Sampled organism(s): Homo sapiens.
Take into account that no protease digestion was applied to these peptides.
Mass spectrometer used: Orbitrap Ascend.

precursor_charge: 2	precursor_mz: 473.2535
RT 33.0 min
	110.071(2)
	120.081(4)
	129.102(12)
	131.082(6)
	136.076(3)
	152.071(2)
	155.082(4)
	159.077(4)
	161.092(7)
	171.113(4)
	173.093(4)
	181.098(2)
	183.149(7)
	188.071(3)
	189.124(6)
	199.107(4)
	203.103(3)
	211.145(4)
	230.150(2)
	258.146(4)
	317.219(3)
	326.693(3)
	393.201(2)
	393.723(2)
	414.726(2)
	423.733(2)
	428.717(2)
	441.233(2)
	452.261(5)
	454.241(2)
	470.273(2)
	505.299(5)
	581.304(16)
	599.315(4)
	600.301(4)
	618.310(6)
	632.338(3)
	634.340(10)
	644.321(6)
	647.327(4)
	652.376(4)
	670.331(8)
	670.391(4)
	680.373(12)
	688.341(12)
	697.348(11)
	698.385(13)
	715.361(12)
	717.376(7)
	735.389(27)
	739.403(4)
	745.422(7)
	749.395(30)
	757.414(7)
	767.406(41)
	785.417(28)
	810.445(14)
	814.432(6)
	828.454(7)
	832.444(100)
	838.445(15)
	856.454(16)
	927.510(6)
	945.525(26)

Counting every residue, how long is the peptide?
Residue count: 9.

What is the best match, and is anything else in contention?
EALREVSAA
P(correct): 0.99
Alternatives: none found

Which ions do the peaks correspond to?
161.092 y_2; 632.338 y_6; 745.422 y_7; 470.273 b_4; 599.315 b_5; 698.385 b_6; 785.417 b_7; 856.454 b_8; 452.261 b_4-H2O; 581.304 b_5-H2O; 680.373 b_6-H2O; 767.406 b_7-H2O; 838.445 b_8-H2O; 173.093 a_2; 670.391 a_6; 828.454 a_8; 258.146 int VSA

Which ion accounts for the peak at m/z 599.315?
The m/z 599.315 peak is b_5, meaning the first 5 residues (EALRE), charge 1+.

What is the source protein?
V-type proton ATPase subunit B, kidney isoform (ATP6V1B1, P15313), residues 299 to 307 (not unique: other genes encoding it, 1).

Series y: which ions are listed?
y2, y6 and y7.